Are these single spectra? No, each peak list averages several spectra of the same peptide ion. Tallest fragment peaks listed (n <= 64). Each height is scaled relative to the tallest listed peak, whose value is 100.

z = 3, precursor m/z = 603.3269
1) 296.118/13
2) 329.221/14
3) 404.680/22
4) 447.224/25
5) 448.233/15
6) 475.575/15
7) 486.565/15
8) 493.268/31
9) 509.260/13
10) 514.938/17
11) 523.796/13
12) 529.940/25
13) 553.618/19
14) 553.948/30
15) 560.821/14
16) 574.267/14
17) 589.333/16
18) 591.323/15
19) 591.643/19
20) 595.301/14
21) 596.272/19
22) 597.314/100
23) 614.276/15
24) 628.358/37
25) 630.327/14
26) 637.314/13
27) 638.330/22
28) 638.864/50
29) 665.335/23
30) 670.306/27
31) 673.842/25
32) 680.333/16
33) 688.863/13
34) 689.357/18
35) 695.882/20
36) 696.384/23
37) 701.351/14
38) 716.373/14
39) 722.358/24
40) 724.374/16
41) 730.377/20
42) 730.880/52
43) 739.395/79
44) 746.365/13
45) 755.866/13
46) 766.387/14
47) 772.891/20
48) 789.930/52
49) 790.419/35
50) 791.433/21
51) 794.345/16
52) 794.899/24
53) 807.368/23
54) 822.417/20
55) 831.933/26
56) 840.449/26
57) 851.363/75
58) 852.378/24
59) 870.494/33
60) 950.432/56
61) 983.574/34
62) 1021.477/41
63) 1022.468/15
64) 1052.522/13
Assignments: 404.68 b8-NH3(2+); 493.27 y14(3+); 560.82 y10(2+); 589.33 y11(2+); 597.31 parent-H2O(3+); 614.28 b6-NH3; 628.36 y6; 630.33 b12-H2O(2+); 638.86 y12(2+); 670.31 b7-H2O; 673.84 b13-H2O(2+); 695.88 y13(2+); 696.38 y13(2+) 13C; 730.38 b14-H2O(2+); 730.88 b14-NH3(2+); 739.40 b14(2+); 789.93 y15(2+); 790.42 y15(2+) 13C; 794.90 b15-NH3(2+); 807.37 b8-H2O; 831.93 y16-NH3(2+); 840.45 y16(2+); 870.49 y8; 983.57 y9
Proposed peptide: QTTSNVGHLNKPSIQAL (confident)
Modified residues: none
Calculated monoisotopic mass: 1806.9588 Da
Matched intensity: 50%
Stretches of unproven order: N10-K11, P12-I14, Q15-L17

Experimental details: Organism: Zea mays. Fragmented by CID.